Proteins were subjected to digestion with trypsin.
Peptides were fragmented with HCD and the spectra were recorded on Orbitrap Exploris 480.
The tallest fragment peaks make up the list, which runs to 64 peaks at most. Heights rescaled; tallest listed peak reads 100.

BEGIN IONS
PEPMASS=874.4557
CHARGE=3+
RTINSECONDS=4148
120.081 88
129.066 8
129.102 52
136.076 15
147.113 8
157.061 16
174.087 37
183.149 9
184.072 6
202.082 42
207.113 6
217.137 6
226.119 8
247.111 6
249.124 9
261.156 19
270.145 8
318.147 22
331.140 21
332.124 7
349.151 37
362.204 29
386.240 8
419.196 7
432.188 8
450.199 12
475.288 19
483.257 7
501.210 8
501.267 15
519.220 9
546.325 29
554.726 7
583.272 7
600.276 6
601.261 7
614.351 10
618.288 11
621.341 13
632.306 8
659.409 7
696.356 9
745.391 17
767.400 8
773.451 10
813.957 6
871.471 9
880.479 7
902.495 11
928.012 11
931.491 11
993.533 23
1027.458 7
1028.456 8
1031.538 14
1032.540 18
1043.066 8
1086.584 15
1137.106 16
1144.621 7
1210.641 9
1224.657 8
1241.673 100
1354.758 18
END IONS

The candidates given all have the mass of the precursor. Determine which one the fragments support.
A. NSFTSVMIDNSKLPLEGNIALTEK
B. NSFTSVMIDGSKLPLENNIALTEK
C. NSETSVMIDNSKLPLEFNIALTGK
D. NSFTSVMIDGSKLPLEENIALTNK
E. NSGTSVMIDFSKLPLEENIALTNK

(D)
Matched b and y ion counts: 12 for A, 18 for B, 4 for C, 24 for D and 15 for E.

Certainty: secure
What each peak is: 120.081 is imm. F, 129.102 is y1-H2O, 147.113 is y1, 174.087 is a2, 184.072 is b2-H2O, 202.082 is b2, 249.124 is internal FT, 261.156 is y2, 318.147 is internal SVM, 331.140 is b3-H2O, 332.124 is b3-NH3, 349.151 is b3, 362.204 is y3, 386.240 is internal GSKL, 419.196 is internal TSVM, 432.188 is b4-H2O, 450.199 is b4, 475.288 is y4, 519.220 is b5-H2O, 546.325 is y5, 583.272 is internal PLEEN, 618.288 is b6-H2O, 621.341 is y11++, 659.409 is y6, 696.356 is internal PLEENI, 773.451 is y7, 813.957 is y15++, 871.471 is y16++, 902.495 is y8, 928.012 is y17++, 993.533 is y18++, 1031.538 is y9, 1032.540 is y9 13C, 1043.066 is y19++, 1086.584 is y20++, 1137.106 is y21++, 1144.621 is y10, 1210.641 is y22++, 1224.657 is y11-NH3, 1241.673 is y11, 1354.758 is y12